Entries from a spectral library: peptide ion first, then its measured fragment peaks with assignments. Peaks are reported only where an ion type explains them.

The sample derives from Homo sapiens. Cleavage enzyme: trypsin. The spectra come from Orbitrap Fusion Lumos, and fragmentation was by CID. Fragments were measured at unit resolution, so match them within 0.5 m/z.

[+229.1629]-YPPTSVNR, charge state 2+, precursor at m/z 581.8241
175.16 (2) [y1]
272.07 (2) [y2-NH3]
365.26 (21) [a1]
370.21 (3) [y3-H2O]
385.74 (6) [y7²⁺]
393.25 (54) [b1]
394.20 (3) [b1 13C]
490.30 (4) [b2]
572.82 (27) [parent-H2O²⁺]
673.22 (12) [y6]
688.34 (4) [b4]
752.33 (3) [y7-H2O]
757.28 (2) [b5-H2O]
770.34 (100) [y7]
771.40 (16) [y7 13C]
775.45 (6) [b5]
874.41 (7) [b6]
988.67 (10) [b7]
Reliability: 99%